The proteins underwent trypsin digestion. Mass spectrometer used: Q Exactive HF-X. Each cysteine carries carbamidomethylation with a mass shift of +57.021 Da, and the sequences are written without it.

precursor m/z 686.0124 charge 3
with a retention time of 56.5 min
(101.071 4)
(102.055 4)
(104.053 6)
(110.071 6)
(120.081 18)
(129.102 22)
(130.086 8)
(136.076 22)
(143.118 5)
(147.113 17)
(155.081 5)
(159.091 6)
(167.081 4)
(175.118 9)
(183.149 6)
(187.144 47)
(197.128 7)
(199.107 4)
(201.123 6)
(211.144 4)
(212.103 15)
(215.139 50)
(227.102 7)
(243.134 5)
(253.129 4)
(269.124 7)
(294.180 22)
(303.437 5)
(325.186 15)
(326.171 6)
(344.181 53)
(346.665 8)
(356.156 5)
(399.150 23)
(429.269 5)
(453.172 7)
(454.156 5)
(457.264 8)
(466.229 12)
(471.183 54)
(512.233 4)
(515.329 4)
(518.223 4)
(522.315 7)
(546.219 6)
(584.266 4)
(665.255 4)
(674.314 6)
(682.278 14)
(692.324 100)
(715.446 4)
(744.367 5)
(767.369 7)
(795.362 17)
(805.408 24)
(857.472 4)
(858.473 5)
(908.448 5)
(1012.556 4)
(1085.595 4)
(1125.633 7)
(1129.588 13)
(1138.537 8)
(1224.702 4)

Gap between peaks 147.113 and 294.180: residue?
A residue mass of 147.068, that of phenylalanine (F), matches the observed gap of 147.067.

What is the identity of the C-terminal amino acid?
It is lysine (K).

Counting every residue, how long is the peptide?
It has 19 residues.

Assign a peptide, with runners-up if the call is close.
TLEIPGNSDPNIIPEGDFK
How sure: high

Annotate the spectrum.
y(6): 692.324
internal PGNSD: 471.183
b(3): 344.181
b(2): 215.139
a(2): 187.144
y(7): 805.408
internal PEGD: 399.150
y(1)-H2O: 129.102
y(2): 294.180
Imm-F: 120.081
y(1): 147.113
internal PN: 212.103
internal PNI: 325.186
y(10): 1129.588
y(4): 466.229
b(4): 457.264
b(11): 1138.537
y(1)-NH3: 130.086
y(6)++: 346.665
b(2)-H2O: 197.128
internal PGN: 269.124
internal PE: 227.102
b(3)-H2O: 326.171
internal IP-CO: 183.149
y(6)-H2O: 674.314
internal PEGDF: 546.219
internal PGNS: 356.156
internal LE: 243.134
internal PG: 155.081
a(4): 429.269
internal IP: 211.144
internal PE-CO: 199.107
Imm-E: 102.055

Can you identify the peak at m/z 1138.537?
m/z: 1138.537 | Ion: b(11) | Description: the first 11 residues (TLEIPGNSDPN), charge 1+

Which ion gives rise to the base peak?
Ion: y(6). m/z: 692.324. Corresponds to the last 6 residues (PEGDFK), charge 1+.

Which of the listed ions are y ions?
y1, y2, y4, y6, y7 and y10.